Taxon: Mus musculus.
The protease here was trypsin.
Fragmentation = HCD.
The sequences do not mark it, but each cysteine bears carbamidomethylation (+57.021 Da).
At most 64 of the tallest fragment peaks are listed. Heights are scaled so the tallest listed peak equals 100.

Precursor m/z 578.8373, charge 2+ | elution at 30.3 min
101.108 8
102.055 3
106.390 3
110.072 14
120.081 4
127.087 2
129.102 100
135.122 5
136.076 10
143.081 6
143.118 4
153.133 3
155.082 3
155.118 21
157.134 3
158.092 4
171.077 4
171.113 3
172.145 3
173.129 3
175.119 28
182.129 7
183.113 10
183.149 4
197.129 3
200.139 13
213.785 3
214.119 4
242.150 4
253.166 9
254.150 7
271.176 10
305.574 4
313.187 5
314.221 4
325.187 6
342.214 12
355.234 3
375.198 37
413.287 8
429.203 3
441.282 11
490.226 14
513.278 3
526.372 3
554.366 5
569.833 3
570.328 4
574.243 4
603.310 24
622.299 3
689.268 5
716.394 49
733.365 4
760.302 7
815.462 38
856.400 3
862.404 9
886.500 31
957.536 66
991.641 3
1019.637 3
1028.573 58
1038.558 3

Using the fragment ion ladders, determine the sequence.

The 2+ precursor at m/z 578.8373 corresponds to a neutral mass of 1155.660 Da.

y-ion series, C-terminus onward, starting at 19.018 (water plus a proton):
y1 175.119: +156.101 = R
y3 375.198: +200.079 = a gap (could be A + E, in either order)
y4 490.226: +115.028 = D
y5 603.310: +113.084 = L/I
y6 716.394: +113.084 = L/I
y7 815.462: +99.068 = V
y8 886.500: +71.038 = A
y9 957.536: +71.036 = A
y10 1028.573: +71.037 = A
MH+ exceeds the last y ion by 128.09, corresponding to K

The b-ion series, read from the N-terminus, with a start of 1.007 (one proton):
b2 200.139: +199.132 = a gap (could be A + K, in either order)
b3 271.176: +71.037 = A
b4 342.214: +71.038 = A
b5 441.282: +99.068 = V
b6 554.366: +113.084 = L/I

That gives KAAAVLLD{200.079}R; these steps do not settle the rest. L = Leu or Ile.

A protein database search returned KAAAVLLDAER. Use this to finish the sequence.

AE weighs 200.080, for the gap of 200.079.
The peptide's calculated mass is 1155.661 Da.

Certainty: 0.99
Fragment ions: a1 at 101.108 | imm E at 102.055 | internal AA at 143.081 | internal AV-CO at 143.118 | y1-NH3 at 158.092 | internal AV at 171.113 | a2 at 172.145 | y1 at 175.119 | b2-H2O at 182.129 | b2-NH3 at 183.113 | b2 at 200.139 | internal AAA at 214.119 | internal AAV at 242.150 | b3-H2O at 253.166 | b3-NH3 at 254.150 | b3 at 271.176 | internal AAAV at 313.187 | a4 at 314.221 | b4-NH3 at 325.187 | b4 at 342.214 | internal AAVL at 355.234 | y3 at 375.198 | a5 at 413.287 | internal LDAE at 429.203 | b5 at 441.282 | y4 at 490.226 | a6 at 526.372 | b6 at 554.366 | precursor-H2O²⁺ at 569.833 | precursor-NH3²⁺ at 570.328 | y5 at 603.310 | y6 at 716.394 | y7 at 815.462 | y8 at 886.500 | y9 at 957.536 | y10 at 1028.573